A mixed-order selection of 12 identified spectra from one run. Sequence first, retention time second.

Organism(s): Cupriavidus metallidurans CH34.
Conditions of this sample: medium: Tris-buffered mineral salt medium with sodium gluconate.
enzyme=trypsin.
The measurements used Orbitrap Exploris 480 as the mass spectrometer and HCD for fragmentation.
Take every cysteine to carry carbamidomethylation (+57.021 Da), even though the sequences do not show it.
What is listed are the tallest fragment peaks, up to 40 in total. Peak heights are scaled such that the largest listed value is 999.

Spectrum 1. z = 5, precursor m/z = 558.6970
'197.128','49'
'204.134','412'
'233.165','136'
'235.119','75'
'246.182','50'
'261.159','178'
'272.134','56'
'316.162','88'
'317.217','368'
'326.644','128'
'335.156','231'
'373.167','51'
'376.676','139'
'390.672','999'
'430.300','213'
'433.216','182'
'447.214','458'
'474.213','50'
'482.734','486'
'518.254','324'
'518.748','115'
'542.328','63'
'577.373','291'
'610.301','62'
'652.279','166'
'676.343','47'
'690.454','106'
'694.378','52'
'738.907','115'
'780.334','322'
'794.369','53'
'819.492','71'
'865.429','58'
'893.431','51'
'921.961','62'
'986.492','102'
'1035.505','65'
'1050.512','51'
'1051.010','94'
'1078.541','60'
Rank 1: RDHGADQIAALASPHSTLEELFLLGK (0.99)
Interpreted peaks: 204.134: y2, 233.165: int. LF-CO, 235.119: int. PH, 261.159: int. LF, 272.134: b2, 317.217: y3, 326.644: b6^2, 390.672: b7^2, 430.300: y4, 447.214: b8^2, 474.213: b9-NH3^2, 482.734: b9^2, 518.254: b10^2, 577.373: y5, 610.301: b12^2, 652.279: b6, 690.454: y6, 780.334: b7, 819.492: y7, 865.429: a8, 893.431: b8, 1035.505: b10, 1050.512: b20^2, 1051.010: b20^2 13C
RT (min): 132.8

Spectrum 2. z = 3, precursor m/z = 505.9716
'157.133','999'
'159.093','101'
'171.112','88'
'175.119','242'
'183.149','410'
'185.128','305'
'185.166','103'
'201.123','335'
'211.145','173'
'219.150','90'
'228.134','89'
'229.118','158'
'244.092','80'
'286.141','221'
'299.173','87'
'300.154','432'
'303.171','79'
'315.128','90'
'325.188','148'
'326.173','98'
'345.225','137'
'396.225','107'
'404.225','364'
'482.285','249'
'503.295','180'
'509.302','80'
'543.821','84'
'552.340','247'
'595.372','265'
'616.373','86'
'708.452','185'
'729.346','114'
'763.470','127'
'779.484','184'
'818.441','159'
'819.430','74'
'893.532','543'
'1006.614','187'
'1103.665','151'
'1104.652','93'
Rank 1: AIDLPLNALLHGLR (0.99)
Interpreted peaks: 157.133: a2, 171.112: int. GL, 175.119: y1, 183.149: int. LP-CO, 185.128: b2, 201.123: int. ID-CO, 211.145: int. LP, 228.134: int. LN, 229.118: int. ID, 299.173: int. LNA, 300.154: b3, 325.188: int. PLN, 326.173: int. DLP, 345.225: y3, 396.225: int. PLNA, 482.285: y4, 543.821: y10-NH3^2, 552.340: y10^2, 595.372: y5, 708.452: y6, 779.484: y7, 893.532: y8, 1006.614: y9, 1103.665: y10
Likely interfering peptide: GDLVQALSDLVTQR (3+, m/z 505.61): 286.141: b3, 404.225: y3, 503.295: y4, 818.441: y7
RT (min): 141.4

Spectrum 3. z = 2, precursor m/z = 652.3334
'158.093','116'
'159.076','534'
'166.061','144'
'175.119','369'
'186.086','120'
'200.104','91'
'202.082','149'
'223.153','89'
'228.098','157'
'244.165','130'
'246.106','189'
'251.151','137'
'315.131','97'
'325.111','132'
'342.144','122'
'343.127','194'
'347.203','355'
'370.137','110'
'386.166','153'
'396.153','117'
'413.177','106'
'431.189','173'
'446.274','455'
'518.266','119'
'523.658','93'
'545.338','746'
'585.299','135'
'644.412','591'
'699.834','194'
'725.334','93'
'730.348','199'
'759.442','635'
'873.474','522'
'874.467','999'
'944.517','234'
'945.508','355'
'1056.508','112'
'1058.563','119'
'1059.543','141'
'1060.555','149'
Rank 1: TGSNANDVVVATR (0.99)
Interpreted peaks: 158.093: y1-NH3, 159.076: b2, 175.119: y1, 186.086: int. NA, 202.082: int. SN, 228.098: b3-H2O, 246.106: b3, 342.144: b4-H2O, 343.127: b4-NH3, 347.203: y3, 413.177: b5-H2O, 431.189: b5, 446.274: y4, 545.338: y5, 644.412: y6, 759.442: y7, 873.474: y8, 944.517: y9, 1058.563: y10
RT (min): 29.9

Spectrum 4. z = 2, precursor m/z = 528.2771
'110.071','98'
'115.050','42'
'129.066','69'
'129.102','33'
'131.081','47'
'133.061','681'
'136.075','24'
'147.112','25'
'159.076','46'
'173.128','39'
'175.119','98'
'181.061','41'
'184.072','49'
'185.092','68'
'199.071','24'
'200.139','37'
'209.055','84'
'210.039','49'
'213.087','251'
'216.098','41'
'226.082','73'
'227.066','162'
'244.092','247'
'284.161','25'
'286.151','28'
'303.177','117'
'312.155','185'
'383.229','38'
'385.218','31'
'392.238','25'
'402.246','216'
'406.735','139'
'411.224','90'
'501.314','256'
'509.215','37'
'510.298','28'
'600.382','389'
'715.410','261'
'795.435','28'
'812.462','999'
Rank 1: DQPDVVVGAR (0.99)
Interpreted peaks: 129.066: int. GA, 175.119: y1, 185.092: int. PD-CO, 213.087: int. PD, 216.098: a2, 226.082: b2-H2O, 227.066: b2-NH3, 244.092: b2, 286.151: y3-NH3, 303.177: y3, 312.155: int. PDV, 385.218: y4-NH3, 402.246: y4, 406.735: y8^2, 411.224: int. PDVV, 501.314: y5, 600.382: y6, 715.410: y7, 795.435: y8-NH3, 812.462: y8
RT (min): 35.4

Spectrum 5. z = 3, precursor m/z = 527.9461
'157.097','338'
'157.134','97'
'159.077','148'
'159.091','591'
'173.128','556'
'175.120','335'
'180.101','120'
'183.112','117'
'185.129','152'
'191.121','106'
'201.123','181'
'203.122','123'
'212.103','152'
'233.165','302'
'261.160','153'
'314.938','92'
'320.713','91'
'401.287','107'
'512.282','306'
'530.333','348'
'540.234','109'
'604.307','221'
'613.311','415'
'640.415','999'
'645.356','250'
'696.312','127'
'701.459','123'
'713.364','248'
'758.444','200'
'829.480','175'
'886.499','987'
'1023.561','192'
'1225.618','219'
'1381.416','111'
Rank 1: GVTVSDHGAIDELLR (0.99)
Interpreted peaks: 157.097: b2, 157.134: int. AI-CO, 173.128: int. VT-CO, 175.120: y1, 183.112: int. VT-H2O, 185.129: int. AI, 201.123: int. VT, 401.287: y3, 512.282: y9^2, 530.333: y4, 604.307: y11-H2O^2, 613.311: y11^2, 645.356: y5, 713.364: y13^2, 758.444: y6, 829.480: y7, 886.499: y8, 1023.561: y9, 1225.618: y11
RT (min): 82.8

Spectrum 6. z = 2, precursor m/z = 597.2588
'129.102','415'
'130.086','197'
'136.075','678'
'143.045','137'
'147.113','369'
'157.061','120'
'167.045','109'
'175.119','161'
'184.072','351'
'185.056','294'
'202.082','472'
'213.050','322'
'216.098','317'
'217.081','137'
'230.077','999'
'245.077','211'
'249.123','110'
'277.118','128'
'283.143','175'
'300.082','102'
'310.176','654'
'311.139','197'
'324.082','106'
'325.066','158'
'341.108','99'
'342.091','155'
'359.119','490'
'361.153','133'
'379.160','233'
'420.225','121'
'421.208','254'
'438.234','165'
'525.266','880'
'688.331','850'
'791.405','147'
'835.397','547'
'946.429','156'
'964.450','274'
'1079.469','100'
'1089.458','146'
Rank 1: NDEFYSQYK (0.99)
Interpreted peaks: 129.102: y1-H2O, 130.086: y1-NH3, 136.075: Y immonium, 147.113: y1, 202.082: a2, 213.050: b2-NH3, 216.098: int. SQ, 217.081: int. DE-CO, 230.077: b2, 245.077: int. DE, 249.123: int. EF-CO, 277.118: int. EF, 283.143: int. FY-CO, 310.176: y2, 311.139: int. FY, 341.108: b3-H2O, 342.091: b3-NH3, 359.119: b3, 361.153: int. YSQ-H2O, 379.160: int. YSQ, 420.225: y3-H2O, 421.208: y3-NH3, 438.234: y3, 525.266: y4, 688.331: y5, 835.397: y6, 946.429: y7-H2O, 1079.469: y8
RT (min): 39.9

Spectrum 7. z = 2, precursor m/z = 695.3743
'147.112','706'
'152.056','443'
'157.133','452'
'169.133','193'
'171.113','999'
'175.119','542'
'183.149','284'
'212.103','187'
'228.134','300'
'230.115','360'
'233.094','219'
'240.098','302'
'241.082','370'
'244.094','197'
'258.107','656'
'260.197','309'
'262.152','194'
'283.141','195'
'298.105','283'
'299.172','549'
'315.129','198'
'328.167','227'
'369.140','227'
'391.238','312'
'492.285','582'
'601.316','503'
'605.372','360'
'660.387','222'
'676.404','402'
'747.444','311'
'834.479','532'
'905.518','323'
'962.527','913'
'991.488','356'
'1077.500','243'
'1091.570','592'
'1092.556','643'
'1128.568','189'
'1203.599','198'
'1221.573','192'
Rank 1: AVQEGASAALTMIK (0.99)
Interpreted peaks: 147.112: y1, 171.113: b2, 212.103: int. ASA-H2O, 228.134: int. VQ, 230.115: int. ASA, 233.094: int. TM, 240.098: int. QE-H2O, 258.107: int. QE, 260.197: y2, 299.172: b3, 315.129: int. QEG, 391.238: y3, 492.285: y4, 601.316: y12-H2O^2, 605.372: y5, 676.404: y6, 747.444: y7, 834.479: y8, 905.518: y9, 962.527: y10, 1091.570: y11
RT (min): 75.3

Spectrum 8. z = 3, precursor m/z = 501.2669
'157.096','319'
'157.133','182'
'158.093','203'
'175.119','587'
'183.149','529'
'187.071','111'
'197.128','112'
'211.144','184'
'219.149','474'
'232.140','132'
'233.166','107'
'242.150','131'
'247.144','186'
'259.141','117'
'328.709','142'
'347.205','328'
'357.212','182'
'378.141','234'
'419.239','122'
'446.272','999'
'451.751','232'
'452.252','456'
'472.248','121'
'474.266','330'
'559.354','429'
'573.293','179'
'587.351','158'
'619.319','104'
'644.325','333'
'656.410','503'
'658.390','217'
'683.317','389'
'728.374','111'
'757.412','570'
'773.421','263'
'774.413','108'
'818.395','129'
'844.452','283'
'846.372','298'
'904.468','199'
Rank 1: M[+15.9949]LHDLGYPIVATR (0.99)
Interpreted peaks: 158.093: y1-NH3, 175.119: y1, 197.128: b2-CH4SO, 259.141: y2-NH3, 328.709: y6^2, 347.205: y3, 446.272: y4, 452.252: y12^3, 559.354: y5, 619.319: b6-CH4SO, 656.410: y6, 683.317: b6, 846.372: b7
RT (min): 70.6

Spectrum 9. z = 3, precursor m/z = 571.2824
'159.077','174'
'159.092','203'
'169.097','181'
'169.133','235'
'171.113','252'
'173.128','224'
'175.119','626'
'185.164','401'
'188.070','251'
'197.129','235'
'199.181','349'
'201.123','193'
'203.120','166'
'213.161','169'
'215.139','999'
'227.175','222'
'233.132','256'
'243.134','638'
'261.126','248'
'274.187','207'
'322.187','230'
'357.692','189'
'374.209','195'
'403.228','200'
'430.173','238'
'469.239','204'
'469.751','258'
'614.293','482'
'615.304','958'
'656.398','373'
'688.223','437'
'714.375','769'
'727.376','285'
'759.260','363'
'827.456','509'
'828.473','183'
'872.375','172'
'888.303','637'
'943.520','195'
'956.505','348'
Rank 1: EYHLEAELLYEFR (0.99)
Interpreted peaks: 175.119: y1, 322.187: y2, 430.173: b3, 614.293: y4, 727.376: y5, 872.375: b7
RT (min): 120.2

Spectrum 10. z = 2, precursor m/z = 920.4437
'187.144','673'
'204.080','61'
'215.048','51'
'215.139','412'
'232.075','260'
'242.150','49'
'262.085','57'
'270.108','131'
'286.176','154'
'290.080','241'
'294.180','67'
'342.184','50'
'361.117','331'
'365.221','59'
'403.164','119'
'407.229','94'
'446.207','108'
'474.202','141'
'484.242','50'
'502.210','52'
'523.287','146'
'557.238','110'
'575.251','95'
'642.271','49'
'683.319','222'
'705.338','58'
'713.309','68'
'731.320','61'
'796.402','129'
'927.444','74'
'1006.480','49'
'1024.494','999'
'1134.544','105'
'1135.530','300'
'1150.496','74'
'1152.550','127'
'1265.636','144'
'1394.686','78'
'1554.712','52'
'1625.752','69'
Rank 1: TIACEIQPMLCGTAFK (0.99)
Interpreted peaks: 187.144: a2, 204.080: int. AC-CO, 215.139: b2, 232.075: int. AC, 242.150: int. IQ, 262.085: int. CE-CO, 286.176: b3, 290.080: int. CE, 294.180: y2, 342.184: int. PML, 361.117: int. ACE, 365.221: y3, 403.164: int. CEI, 446.207: b4, 474.202: int. IACE, 523.287: y5, 557.238: b5-H2O, 575.251: b5, 683.319: y6, 796.402: y7, 927.444: y8, 1006.480: y9-H2O, 1024.494: y9, 1134.544: y10-H2O, 1135.530: y10-NH3, 1152.550: y10, 1265.636: y11, 1394.686: y12, 1554.712: y13, 1625.752: y14
RT (min): 108.6

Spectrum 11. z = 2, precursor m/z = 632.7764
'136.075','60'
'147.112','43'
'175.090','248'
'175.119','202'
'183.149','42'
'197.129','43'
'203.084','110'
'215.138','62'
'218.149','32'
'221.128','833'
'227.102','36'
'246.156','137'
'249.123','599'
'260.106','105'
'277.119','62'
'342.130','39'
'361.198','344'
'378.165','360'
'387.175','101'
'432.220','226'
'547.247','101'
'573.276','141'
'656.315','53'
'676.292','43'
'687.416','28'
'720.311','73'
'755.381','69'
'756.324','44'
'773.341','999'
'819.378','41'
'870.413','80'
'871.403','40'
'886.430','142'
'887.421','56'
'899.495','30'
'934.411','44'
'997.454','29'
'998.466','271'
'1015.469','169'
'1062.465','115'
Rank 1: AMGADVM[+15.9949]PDWR (0.99)
Interpreted peaks: 175.090: a2, 175.119: y1, 203.084: b2, 260.106: b3, 361.198: y2, 573.276: y4, 656.315: y5-CH4SO, 720.311: y5, 755.381: y6-CH4SO, 819.378: y6, 870.413: y7-CH4SO, 934.411: y7, 998.466: y9-CH4SO, 1062.465: y9
Likely interfering peptide: TFEIPEDGEAR (2+, m/z 632.30): 246.156: y2, 249.123: b2, 378.165: b3, 432.220: y4, 547.247: y5, 676.292: y6, 773.341: y7, 886.430: y8, 1015.469: y9
RT (min): 58.3

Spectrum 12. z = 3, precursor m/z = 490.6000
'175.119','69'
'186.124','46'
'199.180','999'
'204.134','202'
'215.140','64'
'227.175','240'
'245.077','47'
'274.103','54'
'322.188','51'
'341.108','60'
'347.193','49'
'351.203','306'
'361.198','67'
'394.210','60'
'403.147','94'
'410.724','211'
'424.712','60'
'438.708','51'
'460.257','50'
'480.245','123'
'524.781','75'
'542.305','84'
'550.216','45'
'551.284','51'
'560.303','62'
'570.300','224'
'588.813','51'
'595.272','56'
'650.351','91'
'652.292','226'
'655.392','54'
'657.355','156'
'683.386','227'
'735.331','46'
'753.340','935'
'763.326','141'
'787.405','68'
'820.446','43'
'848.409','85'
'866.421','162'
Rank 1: RGINELHVEAGFK (0.99)
Interpreted peaks: 351.203: y3, 394.210: y7^2, 410.724: b7^2, 460.257: b8^2, 524.781: b9^2, 542.305: a5, 551.284: y5, 560.303: b10^2, 570.300: b5, 588.813: b11^2, 650.351: y6, 655.392: a6, 657.355: y12^2, 683.386: b6, 787.405: y7, 820.446: b7
RT (min): 50.4